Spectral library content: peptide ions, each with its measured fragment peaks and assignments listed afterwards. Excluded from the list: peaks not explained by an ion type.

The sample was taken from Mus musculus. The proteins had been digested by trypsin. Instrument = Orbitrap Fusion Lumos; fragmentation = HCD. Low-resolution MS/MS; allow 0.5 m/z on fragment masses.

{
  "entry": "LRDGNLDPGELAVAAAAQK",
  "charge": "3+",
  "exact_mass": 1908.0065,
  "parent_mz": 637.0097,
  "ms2": [[147.1, 18, "y1"], [270.2, 22, "b2"], [275.2, 15, "y2"], [346.3, 12, "y3"], [417.3, 19, "y4"], [488.3, 40, "y5"], [534.5, 45, "b10 2+"], [559.4, 65, "y6"], [563.6, 77, "y12 2+"], [591.0, 49, "b11 2+"], [658.5, 64, "y7"], [712.5, 27, "y8-NH3"], [729.4, 58, "y8"], [730.5, 25, "y8 M+1"], [784.4, 100, "b7"], [785.4, 31, "b7 M+1"], [842.5, 28, "y9"], [1067.5, 50, "b10"], [1068.5, 25, "b10 M+1"], [1125.7, 10, "y12"], [1180.6, 6, "b11"], [1251.6, 13, "b12"], [1252.6, 7, "b12 M+1"]]
}
Probability: 99%